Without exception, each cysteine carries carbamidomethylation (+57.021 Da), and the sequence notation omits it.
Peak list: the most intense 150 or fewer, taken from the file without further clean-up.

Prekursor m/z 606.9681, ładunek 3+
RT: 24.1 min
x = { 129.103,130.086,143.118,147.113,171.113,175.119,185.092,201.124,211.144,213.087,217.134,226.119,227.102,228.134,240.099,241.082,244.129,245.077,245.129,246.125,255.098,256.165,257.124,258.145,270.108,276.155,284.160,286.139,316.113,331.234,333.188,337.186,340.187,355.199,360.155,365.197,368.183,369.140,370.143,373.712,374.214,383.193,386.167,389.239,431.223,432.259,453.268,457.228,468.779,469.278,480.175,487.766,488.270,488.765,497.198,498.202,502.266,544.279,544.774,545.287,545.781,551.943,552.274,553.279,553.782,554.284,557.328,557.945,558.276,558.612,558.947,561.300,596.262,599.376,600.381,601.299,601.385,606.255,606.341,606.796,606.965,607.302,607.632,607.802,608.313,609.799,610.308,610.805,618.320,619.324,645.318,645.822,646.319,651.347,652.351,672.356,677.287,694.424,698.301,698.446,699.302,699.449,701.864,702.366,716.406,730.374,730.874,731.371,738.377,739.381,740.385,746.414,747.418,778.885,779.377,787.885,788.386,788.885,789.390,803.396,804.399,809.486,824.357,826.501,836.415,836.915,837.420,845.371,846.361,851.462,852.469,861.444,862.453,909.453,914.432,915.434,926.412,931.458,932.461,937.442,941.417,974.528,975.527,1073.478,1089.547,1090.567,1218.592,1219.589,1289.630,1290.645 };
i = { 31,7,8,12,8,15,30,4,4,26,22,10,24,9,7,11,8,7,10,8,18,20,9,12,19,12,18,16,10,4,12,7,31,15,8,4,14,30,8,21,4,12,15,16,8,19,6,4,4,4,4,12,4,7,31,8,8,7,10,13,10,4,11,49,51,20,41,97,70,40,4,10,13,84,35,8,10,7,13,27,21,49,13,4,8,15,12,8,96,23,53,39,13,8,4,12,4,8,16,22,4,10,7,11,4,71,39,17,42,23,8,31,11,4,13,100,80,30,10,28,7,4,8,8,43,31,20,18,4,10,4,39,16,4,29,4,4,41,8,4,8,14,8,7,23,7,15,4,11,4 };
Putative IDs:
- FPDGLAEDIDKGEVSAR (99%)
Modified residues: none
Calculated mass: 1817.8796 Da
Mass error: +1.6 ppm
Bond coverage: 15 of 16
Protein's organism: Homo sapiens
Measured neutral mass: 1817.882 Da
Residues the ladder does not order: S15-A16
Assignments:
175.119,y1+
333.188,y3+
432.259,y4+
561.300,y5+
618.320,y6+
746.414,y7+
373.712,y7++
861.444,y8+
431.223,y8++
974.528,y9+
487.766,y9++
1089.547,y10+
545.287,y10++
1218.592,y11+
609.799,y11++
1289.630,y12+
645.318,y12++
701.864,y13++
730.374,y14++
787.885,y15++
836.415,y16++
557.945,y16+++
245.129,b2+
360.155,b3+
601.299,b6+
845.371,b8+
1073.478,b10+
544.279,y5-NH3+
365.197,y7-NH3++
778.885,y15-H2O++
779.377,y15-NH3++
217.134,a2+
606.965,precursor+++
258.145,int(VSA)
270.108,int(PDG)
286.139,int(DGL)
316.113,int(AED)
383.193,int(PDGL)
374.214,y7++ isotope
488.270,y9++ isotope
558.276,y16+++ isotope
558.612,y16+++ 2nd isotope
558.947,y16+++ 3rd isotope
619.324,y6+ isotope
645.822,y12++ isotope
646.319,y12++ 2nd isotope
702.366,y13++ isotope
730.874,y14++ isotope
731.371,y14++ 2nd isotope
747.418,y7+ isotope
788.386,y15++ isotope
788.885,y15++ 2nd isotope
789.390,y15++ 3rd isotope
836.915,y16++ isotope
837.420,y16++ 2nd isotope
862.453,y8+ isotope
975.527,y9+ isotope
1219.589,y11+ isotope

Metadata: Sample species: Homo sapiens. The sample: run type: fraction series; strain: Hep3B; material: cells; health: hepatocellular carcinoma; method: Q Exactive, data-dependent LC-MS/MS; fraction: fraction 21. Acquired with HCD fragmentation.